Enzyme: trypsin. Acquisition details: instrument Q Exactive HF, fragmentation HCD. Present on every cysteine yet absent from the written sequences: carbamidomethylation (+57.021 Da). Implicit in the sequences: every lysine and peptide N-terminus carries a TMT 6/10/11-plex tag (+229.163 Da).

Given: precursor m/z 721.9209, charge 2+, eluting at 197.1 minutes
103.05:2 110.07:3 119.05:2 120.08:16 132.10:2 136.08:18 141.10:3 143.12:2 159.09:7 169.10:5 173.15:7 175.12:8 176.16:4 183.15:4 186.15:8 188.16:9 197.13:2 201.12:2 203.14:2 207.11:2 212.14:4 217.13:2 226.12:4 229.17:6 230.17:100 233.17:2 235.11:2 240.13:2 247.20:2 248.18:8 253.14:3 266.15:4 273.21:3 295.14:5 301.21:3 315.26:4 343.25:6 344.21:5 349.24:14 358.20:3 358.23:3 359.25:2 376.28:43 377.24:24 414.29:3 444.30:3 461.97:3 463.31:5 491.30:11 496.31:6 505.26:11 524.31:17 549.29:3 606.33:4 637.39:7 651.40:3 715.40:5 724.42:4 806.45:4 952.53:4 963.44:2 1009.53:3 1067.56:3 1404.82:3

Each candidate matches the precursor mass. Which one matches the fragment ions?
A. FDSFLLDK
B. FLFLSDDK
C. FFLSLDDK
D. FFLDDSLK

FFLSLDDK, option C.

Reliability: near certain, 99%
Annotated peaks:
- imm(F), 120.08
- intact tag, 230.17
- a1, 349.24
- y1-NH3, 359.25
- y1, 376.28
- b1, 377.24
- y2, 491.30
- a2, 496.31
- b2, 524.31
- y3, 606.33
- b3, 637.39
- b4, 724.42
- y5, 806.45
- b6, 952.53
- b7, 1067.56